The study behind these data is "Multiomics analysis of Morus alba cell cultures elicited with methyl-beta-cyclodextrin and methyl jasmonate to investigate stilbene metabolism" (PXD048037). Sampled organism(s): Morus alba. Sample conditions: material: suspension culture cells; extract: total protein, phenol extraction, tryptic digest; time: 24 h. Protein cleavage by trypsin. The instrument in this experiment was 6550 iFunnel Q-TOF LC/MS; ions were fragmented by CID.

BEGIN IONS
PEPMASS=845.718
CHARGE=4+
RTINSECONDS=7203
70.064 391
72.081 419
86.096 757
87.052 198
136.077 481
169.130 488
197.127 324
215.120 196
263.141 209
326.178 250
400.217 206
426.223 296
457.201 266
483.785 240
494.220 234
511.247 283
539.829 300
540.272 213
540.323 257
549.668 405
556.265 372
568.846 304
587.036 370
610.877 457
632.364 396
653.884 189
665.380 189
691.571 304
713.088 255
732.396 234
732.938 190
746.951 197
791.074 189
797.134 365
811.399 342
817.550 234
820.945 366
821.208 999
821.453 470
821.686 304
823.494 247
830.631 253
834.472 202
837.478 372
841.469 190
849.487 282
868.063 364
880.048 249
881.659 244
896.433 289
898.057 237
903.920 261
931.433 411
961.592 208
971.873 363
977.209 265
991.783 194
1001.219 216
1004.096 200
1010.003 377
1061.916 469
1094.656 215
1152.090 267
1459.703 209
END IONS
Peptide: VPGGAASALIKIGIIGGIGLYAAANSLYNVEGGHR
Assignment confidence: probable, 90%
Elemental formula: C152H247N43O44 | Calculated mass: 3378.8412 Da | Explained intensity: 36% | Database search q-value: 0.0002 | From protein: Prohibitin (L484_010535, W9R5K3) | Residues: 11-45 | Measured neutral mass: 3378.843 Da
Assigned peaks: y4 = 426.22, y8 = 931.43, y15 2+ = 811.40, y17 2+ +GL = 896.43, y20 2+ +GGI = 1010.00, y33 3+ = 1061.92, y34 4+ +P = 820.95, b2 +VP = 197.13, b7 = 540.27, b10 +ALI = 837.48, b12 2+ +KI = 539.83, b19 2+ = 823.49, b20 2+ +L = 880.05, b21 2+ +Y = 961.59, a2 = 169.13, parent-NH3 4+ = 841.47, imm. P = 70.06, imm. V = 72.08, imm. L/I = 86.10, imm. Y = 136.08